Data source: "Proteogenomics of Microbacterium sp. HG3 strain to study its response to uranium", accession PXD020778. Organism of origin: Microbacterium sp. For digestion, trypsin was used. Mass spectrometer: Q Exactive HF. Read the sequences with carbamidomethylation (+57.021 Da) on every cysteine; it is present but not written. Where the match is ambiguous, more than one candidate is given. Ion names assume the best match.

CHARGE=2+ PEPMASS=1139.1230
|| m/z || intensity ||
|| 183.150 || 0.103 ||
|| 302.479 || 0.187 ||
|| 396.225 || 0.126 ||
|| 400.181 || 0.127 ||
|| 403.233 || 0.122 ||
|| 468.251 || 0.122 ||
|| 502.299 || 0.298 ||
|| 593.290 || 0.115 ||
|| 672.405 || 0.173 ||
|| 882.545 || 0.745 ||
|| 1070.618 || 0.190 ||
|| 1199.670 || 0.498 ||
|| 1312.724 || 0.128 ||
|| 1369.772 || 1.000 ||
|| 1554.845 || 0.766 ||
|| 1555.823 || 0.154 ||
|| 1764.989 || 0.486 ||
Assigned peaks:
- y3 +REV, 403.233
- y4 +V, 502.299
- y6 +GI, 672.405
- y8 +PL, 882.545
- y10 +ST, 1070.618
- y11 +E, 1199.670
- y12 +L, 1312.724
- y13 +G, 1369.772
- y15 +GQ, 1554.845
- y17 +PL, 1764.989
- b6-NH3, 593.290
- internal PLGQ, 396.225
- internal LGDN, 400.181
Likeliest peptide: ILGDNPLGQGLESTPLGIVREV
Chance of being right: 0.90
Molecular formula: C100H169N27O33; Error: -2.7 ppm; Intensity explained: 89%; Bonds covered: 10 of 21; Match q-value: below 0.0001; Precursor neutral mass: 2276.231 Da; Residues whose order the peaks leave open: I1-N5, P6-L7, G8-Q9, S13-T14, P15-L16, G17-I18, R20-V22